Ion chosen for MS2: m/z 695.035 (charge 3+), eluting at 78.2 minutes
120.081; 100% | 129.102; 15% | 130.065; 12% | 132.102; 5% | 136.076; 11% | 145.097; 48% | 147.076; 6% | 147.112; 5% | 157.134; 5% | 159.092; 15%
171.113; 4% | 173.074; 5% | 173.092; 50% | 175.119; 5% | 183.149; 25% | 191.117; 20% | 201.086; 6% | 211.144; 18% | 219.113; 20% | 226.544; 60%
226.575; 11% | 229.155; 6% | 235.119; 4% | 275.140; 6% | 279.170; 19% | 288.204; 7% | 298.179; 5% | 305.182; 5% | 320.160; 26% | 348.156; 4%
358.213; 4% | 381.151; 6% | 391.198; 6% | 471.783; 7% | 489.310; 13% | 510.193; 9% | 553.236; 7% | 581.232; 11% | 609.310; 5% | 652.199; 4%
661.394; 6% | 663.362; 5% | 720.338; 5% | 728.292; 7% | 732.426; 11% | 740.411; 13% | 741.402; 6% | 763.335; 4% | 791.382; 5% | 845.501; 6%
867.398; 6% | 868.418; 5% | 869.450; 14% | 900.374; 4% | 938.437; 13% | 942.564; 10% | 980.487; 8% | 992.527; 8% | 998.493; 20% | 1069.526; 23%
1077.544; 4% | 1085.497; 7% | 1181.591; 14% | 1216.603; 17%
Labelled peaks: 279.170 = y6-NH3(2+); 159.092 = immonium W; 129.102 = y1-H2O; 732.426 = y8; 136.076 = immonium Y; 942.564 = y10; 553.236 = b5; 471.783 = y10(2+); 661.394 = y7; 275.140 = b2-NH3; 845.501 = y9; 305.182 = y3; 868.418 = b8; 147.112 = y1
Rank 1: KYGM[Oxidation]GLTTWSPLASGVLTGK (90%)
Elemental formula: C94H151N23O28S
Explained intensity: 16%
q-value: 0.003
Source protein: Aldo/keto reductase (CBS1_02535, A0ABX5QQV1)
Species: Fervidobacterium changbaicum
Observed mass: 2082.083 Da
Order not shown by the fragments: K1-G5, L6-T8, W9-S10, S14-L17, T18-G19

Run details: The sample comes from Fervidobacterium changbaicum. Sample conditions: strain: CBS-1; genome: CP026721. Enzymatic digestion was performed using trypsin. Data were collected on Orbitrap Exploris 480.